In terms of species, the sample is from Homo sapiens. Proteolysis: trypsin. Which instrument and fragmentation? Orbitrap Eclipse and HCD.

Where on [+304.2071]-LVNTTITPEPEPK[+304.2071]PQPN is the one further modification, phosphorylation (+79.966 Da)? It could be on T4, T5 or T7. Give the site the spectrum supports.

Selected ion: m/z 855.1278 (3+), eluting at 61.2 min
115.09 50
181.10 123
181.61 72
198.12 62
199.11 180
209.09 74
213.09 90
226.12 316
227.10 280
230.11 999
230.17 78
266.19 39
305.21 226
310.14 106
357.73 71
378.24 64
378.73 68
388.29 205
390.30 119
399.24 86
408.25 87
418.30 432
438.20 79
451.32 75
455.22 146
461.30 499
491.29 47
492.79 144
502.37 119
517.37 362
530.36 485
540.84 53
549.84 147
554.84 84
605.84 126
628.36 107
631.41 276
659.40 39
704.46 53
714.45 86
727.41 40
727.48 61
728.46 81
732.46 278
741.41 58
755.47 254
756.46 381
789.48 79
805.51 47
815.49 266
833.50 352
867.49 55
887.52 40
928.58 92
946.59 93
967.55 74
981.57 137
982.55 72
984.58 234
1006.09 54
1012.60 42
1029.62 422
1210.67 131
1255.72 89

Compatible with b5 at 833.50 and b6 at 946.59: T7. Not compatible: T5. The evidence from b4 at 732.46, b5 at 833.50 and b6 at 946.59 fits T7 and not T4. The modified residue is T7: [+304.2071]-LVNTTIT[+79.9663]PEPEPK[+304.2071]PQPN.

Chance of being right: 99%
Fragment assignments:
m/z 198.12: int(PQ-CO)
m/z 199.11: int(PE-CO)
m/z 209.09: int(PE-H2O)
m/z 213.09: y2-NH3
m/z 226.12: int(PQ)
m/z 227.10: int(PE)
m/z 230.11: y2
m/z 305.21: cleaved tag
m/z 390.30: a1
m/z 418.30: b1
m/z 438.20: y4-NH3
m/z 455.22: y4
m/z 492.79: y6++
m/z 502.37: int(PK[+304.2071]-CO)
m/z 517.37: b2
m/z 530.36: int(PK[+304.2071])
m/z 605.84: y8++
m/z 631.41: b3
m/z 659.40: int(EPK[+304.2071])
m/z 704.46: a4
m/z 714.45: b4-H2O
m/z 732.46: b4
m/z 755.47: int(PK[+304.2071]PQ)
m/z 756.46: int(PEPK[+304.2071])
m/z 805.51: a5
m/z 815.49: b5-H2O
m/z 833.50: b5
m/z 887.52: y5
m/z 928.58: b6-H2O
m/z 946.59: b6
m/z 967.55: y6-NH3
m/z 981.57: int(PEPK[+304.2071]PQ)
m/z 982.55: int(PEPEPK[+304.2071])
m/z 984.58: y6
m/z 1006.09: b13-H3PO4++
m/z 1029.62: b7-H3PO4
m/z 1210.67: y8
m/z 1255.72: b9-H3PO4